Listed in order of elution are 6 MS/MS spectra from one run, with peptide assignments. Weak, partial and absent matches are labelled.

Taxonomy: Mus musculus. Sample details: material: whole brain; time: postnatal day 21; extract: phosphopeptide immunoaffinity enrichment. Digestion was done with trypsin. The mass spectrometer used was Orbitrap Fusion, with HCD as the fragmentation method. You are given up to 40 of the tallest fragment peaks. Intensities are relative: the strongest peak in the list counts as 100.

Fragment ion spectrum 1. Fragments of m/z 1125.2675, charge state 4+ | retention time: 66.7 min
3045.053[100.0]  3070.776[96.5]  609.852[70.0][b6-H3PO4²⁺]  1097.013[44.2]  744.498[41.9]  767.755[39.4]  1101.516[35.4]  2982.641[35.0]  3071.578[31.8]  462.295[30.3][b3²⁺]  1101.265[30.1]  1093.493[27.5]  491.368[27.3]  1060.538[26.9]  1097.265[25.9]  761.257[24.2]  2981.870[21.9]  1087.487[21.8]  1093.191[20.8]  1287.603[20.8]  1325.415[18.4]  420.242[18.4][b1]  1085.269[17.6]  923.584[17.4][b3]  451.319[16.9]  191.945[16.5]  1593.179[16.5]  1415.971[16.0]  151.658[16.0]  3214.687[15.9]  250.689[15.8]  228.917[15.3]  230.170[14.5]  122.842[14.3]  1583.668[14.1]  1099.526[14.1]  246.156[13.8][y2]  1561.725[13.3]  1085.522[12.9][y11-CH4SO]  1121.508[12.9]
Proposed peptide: [+304.2071]-DAK[+304.2071]PES[+79.9663]PSEGNGVNSSENQNQEHAGPVEEAAGAM[+15.9949]EAR (confidence 60%) or none of these (confidence 40%)

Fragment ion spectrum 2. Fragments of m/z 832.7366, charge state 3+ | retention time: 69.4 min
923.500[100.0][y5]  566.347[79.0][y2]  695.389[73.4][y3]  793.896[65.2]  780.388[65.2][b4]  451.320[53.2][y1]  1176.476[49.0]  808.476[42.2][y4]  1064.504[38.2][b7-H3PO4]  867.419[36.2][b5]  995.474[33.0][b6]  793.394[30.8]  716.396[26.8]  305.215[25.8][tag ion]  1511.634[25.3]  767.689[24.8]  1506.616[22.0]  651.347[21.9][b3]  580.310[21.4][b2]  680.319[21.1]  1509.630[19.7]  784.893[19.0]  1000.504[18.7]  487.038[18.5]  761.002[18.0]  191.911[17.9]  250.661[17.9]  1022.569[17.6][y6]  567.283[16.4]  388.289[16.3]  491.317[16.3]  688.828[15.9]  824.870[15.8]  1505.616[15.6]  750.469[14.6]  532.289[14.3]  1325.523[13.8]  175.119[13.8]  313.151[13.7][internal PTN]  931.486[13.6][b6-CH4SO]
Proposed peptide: [+304.2071]-M[+15.9949]QAESQS[+79.9663]PTNVDLEDK[+304.2071] (confidence 95%)
Matched intensity: 54%; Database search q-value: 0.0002; Organism: Mus musculus

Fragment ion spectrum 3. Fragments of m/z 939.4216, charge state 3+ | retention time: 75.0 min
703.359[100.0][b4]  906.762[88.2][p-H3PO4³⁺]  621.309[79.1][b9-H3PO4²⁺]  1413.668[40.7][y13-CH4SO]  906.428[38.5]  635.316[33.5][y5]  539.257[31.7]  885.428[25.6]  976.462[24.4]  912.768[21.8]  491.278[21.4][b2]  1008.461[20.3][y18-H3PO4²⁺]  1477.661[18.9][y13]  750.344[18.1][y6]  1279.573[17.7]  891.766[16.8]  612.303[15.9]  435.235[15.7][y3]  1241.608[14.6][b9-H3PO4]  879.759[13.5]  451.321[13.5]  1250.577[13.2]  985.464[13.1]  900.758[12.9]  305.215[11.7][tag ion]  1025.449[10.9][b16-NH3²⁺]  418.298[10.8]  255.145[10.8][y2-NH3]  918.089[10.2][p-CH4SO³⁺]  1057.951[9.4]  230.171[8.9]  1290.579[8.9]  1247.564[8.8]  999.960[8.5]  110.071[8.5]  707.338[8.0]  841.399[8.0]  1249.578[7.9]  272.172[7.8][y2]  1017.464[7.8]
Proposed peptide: [+304.2071]-GEPDPERSS[+79.9663]PPM[+15.9949]LSADDAEYPR (confidence 80%) or [+304.2071]-GEPDPERS[+79.9663]SPPM[+15.9949]LSADDAEYPR (confidence 10%)
Organism: Mus musculus

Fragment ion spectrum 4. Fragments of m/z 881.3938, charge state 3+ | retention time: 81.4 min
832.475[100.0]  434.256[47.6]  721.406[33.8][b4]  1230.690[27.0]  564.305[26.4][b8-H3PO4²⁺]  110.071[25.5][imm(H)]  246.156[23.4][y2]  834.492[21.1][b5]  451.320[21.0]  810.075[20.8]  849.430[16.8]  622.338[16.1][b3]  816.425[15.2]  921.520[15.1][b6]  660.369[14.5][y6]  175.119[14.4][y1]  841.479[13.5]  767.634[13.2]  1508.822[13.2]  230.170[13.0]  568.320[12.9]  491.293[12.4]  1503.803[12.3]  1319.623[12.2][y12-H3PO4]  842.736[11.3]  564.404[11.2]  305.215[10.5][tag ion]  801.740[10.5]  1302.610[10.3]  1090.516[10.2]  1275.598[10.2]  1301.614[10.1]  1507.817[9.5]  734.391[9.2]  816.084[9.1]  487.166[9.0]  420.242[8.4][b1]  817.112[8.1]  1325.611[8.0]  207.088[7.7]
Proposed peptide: [+304.2071]-DTTVISHS[+79.9663]PNTS[+79.9663]YDTALEAR (confidence 60%) or [+304.2071]-DTTVISHS[+79.9663]PNT[+79.9663]SYDTALEAR (confidence 25%) or none of these (confidence 15%)
Organism: Mus musculus

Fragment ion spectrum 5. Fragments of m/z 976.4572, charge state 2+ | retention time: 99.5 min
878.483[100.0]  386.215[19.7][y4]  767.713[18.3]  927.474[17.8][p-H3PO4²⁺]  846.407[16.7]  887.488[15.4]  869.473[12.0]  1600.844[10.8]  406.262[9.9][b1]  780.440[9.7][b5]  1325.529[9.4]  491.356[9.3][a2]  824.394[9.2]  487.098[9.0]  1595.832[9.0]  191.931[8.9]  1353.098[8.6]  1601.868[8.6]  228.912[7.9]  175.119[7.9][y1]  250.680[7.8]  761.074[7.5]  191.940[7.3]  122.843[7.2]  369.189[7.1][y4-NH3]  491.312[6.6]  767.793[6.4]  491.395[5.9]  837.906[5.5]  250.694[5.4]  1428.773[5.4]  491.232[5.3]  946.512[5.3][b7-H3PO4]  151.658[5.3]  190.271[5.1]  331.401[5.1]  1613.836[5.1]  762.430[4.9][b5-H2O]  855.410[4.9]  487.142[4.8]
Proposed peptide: [+304.2071]-TISSSPS[+79.9663]IES[+79.9663]LPGGR (confidence 65%) or [+304.2071]-TISSS[+79.9663]PSIES[+79.9663]LPGGR (confidence 10%) or none of these (confidence 25%)

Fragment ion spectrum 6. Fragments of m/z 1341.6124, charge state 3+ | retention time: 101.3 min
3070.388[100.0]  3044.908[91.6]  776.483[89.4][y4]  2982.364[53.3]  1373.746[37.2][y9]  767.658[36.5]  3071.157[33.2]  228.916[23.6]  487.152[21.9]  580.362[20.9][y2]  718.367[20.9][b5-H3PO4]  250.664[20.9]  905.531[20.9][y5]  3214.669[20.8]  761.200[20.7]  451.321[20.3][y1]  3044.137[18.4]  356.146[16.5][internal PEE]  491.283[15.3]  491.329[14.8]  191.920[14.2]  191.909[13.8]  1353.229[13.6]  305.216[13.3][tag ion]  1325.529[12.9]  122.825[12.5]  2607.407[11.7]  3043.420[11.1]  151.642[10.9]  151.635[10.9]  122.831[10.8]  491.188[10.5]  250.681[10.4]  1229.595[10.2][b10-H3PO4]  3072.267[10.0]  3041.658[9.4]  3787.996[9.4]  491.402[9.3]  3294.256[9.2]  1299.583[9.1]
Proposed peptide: [+304.2071]-GSAES[+79.9663]PDEGITTTEGEGEC[+57.0215]EQTPEELEPVEK[+304.2071] (confidence 60%) or none of these (confidence 40%)